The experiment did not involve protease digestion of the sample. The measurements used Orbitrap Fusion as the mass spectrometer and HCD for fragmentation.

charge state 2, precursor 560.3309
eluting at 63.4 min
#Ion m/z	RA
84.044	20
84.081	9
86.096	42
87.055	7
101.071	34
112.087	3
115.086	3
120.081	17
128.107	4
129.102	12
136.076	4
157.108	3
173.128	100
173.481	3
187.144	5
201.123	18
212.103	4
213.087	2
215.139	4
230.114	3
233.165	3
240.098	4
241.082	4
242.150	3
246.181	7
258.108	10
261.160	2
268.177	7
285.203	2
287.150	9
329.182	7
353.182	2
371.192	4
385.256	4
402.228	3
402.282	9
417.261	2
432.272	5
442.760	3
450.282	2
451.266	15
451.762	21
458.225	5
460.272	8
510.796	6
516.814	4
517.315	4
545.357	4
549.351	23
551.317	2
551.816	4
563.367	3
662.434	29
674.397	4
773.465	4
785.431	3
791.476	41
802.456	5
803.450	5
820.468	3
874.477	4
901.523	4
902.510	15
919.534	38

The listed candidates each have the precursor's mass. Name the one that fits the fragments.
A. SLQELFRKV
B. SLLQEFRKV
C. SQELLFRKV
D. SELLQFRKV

Which one? A, SLQELFRKV. Looking at matched b and y ions, we get 12 for A, 8 for B, 7 for C and 5 for D.

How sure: secure, 99%
Fragment annotation: 173.13 = a2, 86.10 = immonium L/I, 791.48 = y6, 919.53 = y7, 101.07 = immonium Q, 662.43 = y5, 549.35 = y4, 451.76 = y7-NH3++, 84.04 = immonium E-H2O, 201.12 = b2, 120.08 = immonium F, 451.27 = y7-H2O++, 902.51 = y7-NH3, 258.11 = internal-QE, 84.08 = immonium K-NH3, 402.28 = y3, 460.27 = y7++, 246.18 = y2, 329.18 = b3, 432.27 = internal-FRK, 458.23 = b4, 517.32 = y8++ iso1, 551.82 = precursor-NH3++, 385.26 = y3-NH3, 371.19 = internal-LQE, 773.47 = y6-H2O, 240.10 = internal-QE-H2O, 901.52 = y7-H2O, 545.36 = internal-LFRK, 874.48 = b7, 516.81 = y8++, 230.11 = internal-QE-CO, 112.09 = immonium R-NH3, 242.15 = internal-LQ, 233.17 = internal-LF-CO, 417.26 = internal-LFR, 285.20 = internal-RK, 353.18 = internal-LQE-H2O, 261.16 = internal-LF